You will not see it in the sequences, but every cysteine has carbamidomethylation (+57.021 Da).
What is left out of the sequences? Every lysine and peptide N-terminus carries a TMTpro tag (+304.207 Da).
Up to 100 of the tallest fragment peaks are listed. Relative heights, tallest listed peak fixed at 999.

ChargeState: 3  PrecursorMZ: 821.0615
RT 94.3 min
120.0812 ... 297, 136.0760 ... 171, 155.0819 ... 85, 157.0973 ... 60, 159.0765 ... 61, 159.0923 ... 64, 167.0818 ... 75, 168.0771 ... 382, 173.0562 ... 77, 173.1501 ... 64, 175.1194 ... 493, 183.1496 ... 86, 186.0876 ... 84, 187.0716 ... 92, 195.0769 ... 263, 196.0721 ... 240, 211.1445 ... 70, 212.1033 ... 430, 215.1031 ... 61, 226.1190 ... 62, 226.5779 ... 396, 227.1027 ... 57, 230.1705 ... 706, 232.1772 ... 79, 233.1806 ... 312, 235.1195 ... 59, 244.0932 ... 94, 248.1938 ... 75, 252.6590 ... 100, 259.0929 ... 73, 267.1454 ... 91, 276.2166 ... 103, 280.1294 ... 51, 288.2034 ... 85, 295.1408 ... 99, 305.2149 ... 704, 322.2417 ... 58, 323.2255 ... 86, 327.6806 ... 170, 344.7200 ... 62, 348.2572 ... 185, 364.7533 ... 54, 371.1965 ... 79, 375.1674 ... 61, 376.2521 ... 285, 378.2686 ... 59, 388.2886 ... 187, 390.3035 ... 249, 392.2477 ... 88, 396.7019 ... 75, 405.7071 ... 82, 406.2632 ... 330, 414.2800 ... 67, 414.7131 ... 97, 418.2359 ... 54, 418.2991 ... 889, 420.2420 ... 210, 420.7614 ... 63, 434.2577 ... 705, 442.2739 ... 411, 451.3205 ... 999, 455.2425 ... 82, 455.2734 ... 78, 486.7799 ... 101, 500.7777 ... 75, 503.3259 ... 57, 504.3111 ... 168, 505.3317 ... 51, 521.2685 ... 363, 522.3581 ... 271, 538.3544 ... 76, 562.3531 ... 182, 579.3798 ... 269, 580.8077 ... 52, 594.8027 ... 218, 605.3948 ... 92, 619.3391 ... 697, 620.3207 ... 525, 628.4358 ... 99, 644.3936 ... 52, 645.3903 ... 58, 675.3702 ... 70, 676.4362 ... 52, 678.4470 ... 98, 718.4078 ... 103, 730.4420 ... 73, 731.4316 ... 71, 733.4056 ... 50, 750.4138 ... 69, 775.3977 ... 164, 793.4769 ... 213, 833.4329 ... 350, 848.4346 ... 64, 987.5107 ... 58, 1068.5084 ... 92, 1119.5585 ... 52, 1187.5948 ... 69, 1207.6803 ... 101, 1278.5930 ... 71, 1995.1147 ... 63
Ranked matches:
1) AQDVDATNPNYEIM(+15.99)CMIR | 55%
2) AQDVDATNPNYEIMCM(+15.99)IR | 30%
Precursor neutral mass: 2460.163 Da
Marked peaks (top candidate):
  136.0760 imm. Y
  175.1194 y1
  288.2034 y2
  305.2149 intact tag
  348.2572 a1
  376.2521 b1
  504.3111 b2
  619.3391 b3
  718.4078 b4
  775.3977 y6-CH4SO
  833.4329 b5
  987.5107 b7-H2O
  1119.5585 b8
  1278.5930 y10-CH4SO

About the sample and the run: This one is from Rattus norvegicus. Recorded for this sample: material: whole brain. The digestion used trypsin. Fragment spectra were generated by HCD and measured on Orbitrap Fusion.